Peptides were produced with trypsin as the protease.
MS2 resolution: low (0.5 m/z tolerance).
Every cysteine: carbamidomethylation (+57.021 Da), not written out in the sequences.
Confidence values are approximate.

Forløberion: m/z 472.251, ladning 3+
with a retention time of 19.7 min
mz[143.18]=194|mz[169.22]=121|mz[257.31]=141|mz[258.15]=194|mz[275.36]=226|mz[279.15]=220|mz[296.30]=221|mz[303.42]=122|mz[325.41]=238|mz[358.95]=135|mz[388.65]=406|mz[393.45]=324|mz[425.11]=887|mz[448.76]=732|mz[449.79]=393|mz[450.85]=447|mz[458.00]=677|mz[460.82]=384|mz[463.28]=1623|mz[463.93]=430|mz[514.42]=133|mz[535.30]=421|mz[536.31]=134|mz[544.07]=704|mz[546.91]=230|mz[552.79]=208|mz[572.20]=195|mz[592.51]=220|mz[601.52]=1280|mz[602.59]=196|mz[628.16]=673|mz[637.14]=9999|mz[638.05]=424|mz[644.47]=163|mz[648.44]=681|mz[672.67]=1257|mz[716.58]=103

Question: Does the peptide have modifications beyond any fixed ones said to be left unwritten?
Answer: No, nothing to report.

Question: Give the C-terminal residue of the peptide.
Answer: Lysine, symbol K.

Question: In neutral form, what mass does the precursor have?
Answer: Neutral mass: 1413.731 Da; formula: (m/z − 1.00728) × 3.

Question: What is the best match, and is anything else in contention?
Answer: {"AAADGDRDRVLQK": "firm"}

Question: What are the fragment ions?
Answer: 275.36 y2; 425.11 y11^3; 458.00 y7^2; 544.07 y9^2; 601.52 y10^2; 637.14 y11^2; 672.67 y12^2

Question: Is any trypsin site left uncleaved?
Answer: The chain stayed uncut after R7 and R9, which makes 2.

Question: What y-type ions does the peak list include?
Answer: y2, y7, y9, y10, y11 and y12.